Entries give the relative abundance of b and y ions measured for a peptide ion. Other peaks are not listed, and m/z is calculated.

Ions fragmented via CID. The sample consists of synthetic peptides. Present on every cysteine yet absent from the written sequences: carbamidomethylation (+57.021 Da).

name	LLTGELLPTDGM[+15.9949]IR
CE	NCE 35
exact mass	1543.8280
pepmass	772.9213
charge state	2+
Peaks
227.175;2 = b2
288.203;7 = y2
328.223;9 = b3
385.245;4 = b4
403.197;1 = y7^2
435.238;3 = y3
459.739;1 = y8^2
492.260;32 = y4
514.287;64 = b5
516.281;1 = y9^2
607.287;12 = y5
609.313;83 = y11^2
627.371;145 = b6
659.837;60 = y12^2
708.334;14 = y6
716.379;7 = y13^2
740.455;376 = b7
805.387;999 = y7
837.508;7 = b8
918.471;221 = y8
938.556;6 = b9
1031.555;79 = y9
1053.583;20 = b10
1110.604;3 = b11
1160.598;14 = y10
1217.620;23 = y11
1257.640;6 = b12
1318.667;19 = y12
1370.724;9 = b13
1431.751;1 = y13

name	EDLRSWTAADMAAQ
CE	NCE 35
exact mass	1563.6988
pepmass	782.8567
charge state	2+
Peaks
218.114;2 = y2
245.077;8 = b2
289.151;92 = y3
358.161;14 = b3
420.191;122 = y4
480.233;6 = b8^2
514.262;127 = b4
535.218;256 = y5
573.265;104 = b10^2
601.294;86 = b5
604.280;38 = y11^2
606.255;247 = y6
638.785;191 = b11^2
674.304;548 = b12^2
677.292;281 = y7
709.822;999 = b13^2
718.335;101 = y13^2
787.373;88 = b6
888.421;320 = b7
959.458;447 = b8
964.419;56 = y9
1030.495;779 = b9
1051.451;91 = y10
1145.522;323 = b10
1207.552;63 = y11
1276.563;377 = b11
1320.636;15 = y12
1347.600;725 = b12
1418.637;765 = b13
1435.663;7 = y13

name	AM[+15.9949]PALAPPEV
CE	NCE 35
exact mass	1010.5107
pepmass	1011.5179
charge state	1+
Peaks
316.133;1 = b3
344.182;52 = y3
387.170;4 = b4
441.234;999 = y4
500.254;16 = b5
512.271;95 = y5
571.291;111 = b6
625.356;16 = y6
668.344;26 = b7
696.393;1 = y7
765.396;1 = b8
793.445;219 = y8
894.439;60 = b9
940.481;2 = y9

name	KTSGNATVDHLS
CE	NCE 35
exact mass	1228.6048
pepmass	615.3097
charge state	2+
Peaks
219.134;14 = y2
230.150;13 = b2
280.145;6 = b6^2
317.182;8 = b3
330.669;4 = b7^2
336.172;8 = y6^2
356.193;50 = y3
374.203;2 = b4
380.203;4 = b8^2
457.222;24 = y9^2
471.220;77 = y4
506.246;450 = b10^2
551.262;87 = y11^2
559.283;71 = b6
562.788;999 = b11^2
570.288;107 = y5
660.331;41 = b7
671.336;74 = y6
742.373;182 = y7
759.400;81 = b8
856.416;36 = y8
874.427;155 = b9
913.437;14 = y9
1000.469;71 = y10
1011.485;95 = b10
1101.517;106 = y11
1124.569;9 = b11

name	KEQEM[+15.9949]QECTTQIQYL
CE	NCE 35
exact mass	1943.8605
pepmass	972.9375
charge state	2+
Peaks
295.165;20 = y2
386.203;21 = b3
423.224;105 = y3
460.195;1 = b7^2
515.246;45 = b4
536.308;72 = y4
540.210;2 = b8^2
590.734;5 = b9^2
641.258;20 = b10^2
662.281;91 = b5
664.366;72 = y5
705.287;169 = b11^2
761.829;441 = b12^2
765.414;53 = y6
790.340;118 = b6
825.859;545 = b13^2
866.462;87 = y7
907.390;999 = b14^2
919.383;283 = b7
1026.492;83 = y8
1079.413;164 = b8
1155.535;51 = y9
1180.461;169 = b9
1281.509;252 = b10
1283.594;54 = y10
1409.567;326 = b11
1430.629;31 = y11
1522.651;714 = b12
1559.672;15 = y12
1650.710;63 = b13
1687.730;12 = y13

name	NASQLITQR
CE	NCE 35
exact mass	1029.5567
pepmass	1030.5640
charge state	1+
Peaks
303.178;62 = y2
401.178;233 = b4
404.225;216 = y3
514.262;999 = b5
517.309;234 = y4
627.346;739 = b6
630.393;506 = y5
728.394;247 = b7
758.452;414 = y6
845.484;414 = y7
856.452;119 = b8
916.521;332 = y8

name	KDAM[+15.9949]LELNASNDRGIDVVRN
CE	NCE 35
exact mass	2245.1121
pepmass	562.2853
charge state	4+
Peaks
244.129;32 = b2
244.153;32 = y4^2
288.147;8 = b5^2
289.162;12 = y2
301.666;21 = y5^2
310.182;10 = y8^3
315.166;13 = b3
348.525;3 = y9^3
352.668;113 = b6^2
358.208;62 = y6^2
386.539;39 = y10^3
386.719;39 = y7^2
388.230;92 = y3
409.210;68 = b7^2
415.550;58 = y11^3
439.229;95 = y12^3
462.202;81 = b4
464.770;37 = y8^2
466.231;157 = b8^2
477.243;195 = y13^3
487.299;166 = y4
492.237;17 = b13^3
501.750;390 = b9^2
511.244;49 = b14^3
514.938;187 = y14^3
522.283;122 = y9^2
545.266;301 = b10^2
548.939;256 = b15^3
575.286;81 = b5
579.305;448 = y10^2
587.281;101 = b16^3
595.646;36 = y16^3
602.287;178 = b11^2
602.326;178 = y5
620.304;50 = b17^3
622.821;999 = y11^2
644.658;38 = y17^3
658.339;514 = y12^2
659.801;121 = b12^2
668.337;101 = y18^3
704.328;253 = b6
705.360;563 = b19^3
706.680;530 = y19^3
715.361;557 = y13^2
715.410;557 = y6
737.851;27 = b13^2
766.362;102 = b14^2
771.903;216 = y14^2
772.431;216 = y7
817.412;110 = b7
822.904;36 = b15^2
836.424;23 = y15^2
880.418;71 = b16^2
928.532;4 = y8
931.455;29 = b8
966.484;3 = y17^2
979.486;4 = b18^2
1002.492;16 = b9
1057.537;1 = b19^2
1089.525;1 = b10
1157.602;1 = y10

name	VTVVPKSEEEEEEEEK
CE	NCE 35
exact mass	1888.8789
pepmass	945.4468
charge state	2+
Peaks
276.155;8 = y2
300.192;31 = b3
399.260;54 = b4
405.198;23 = y3
420.745;1 = b8^2
485.266;1 = b9^2
496.313;1 = b5
525.709;2 = y8^2
534.241;37 = y4
549.787;2 = b10^2
590.230;1 = y9^2
614.309;1 = b11^2
624.408;9 = b6
663.283;43 = y5
697.794;38 = y11^2
711.440;13 = b7
743.351;13 = b13^2
746.320;815 = y12^2
792.326;48 = y6
795.854;236 = y13^2
807.873;7 = b14^2
840.483;29 = b8
845.389;90 = y14^2
872.394;15 = b15^2
895.913;59 = y15^2
921.368;58 = y7
969.525;19 = b9
1050.411;66 = y8
1098.568;20 = b10
1179.453;57 = y9
1227.610;30 = b11
1266.486;251 = y10
1356.653;47 = b12
1394.581;39 = y11
1485.696;28 = b13
1491.633;999 = y12
1590.702;45 = y13
1614.738;50 = b14
1689.770;11 = y14
1743.781;35 = b15
1790.818;1 = y15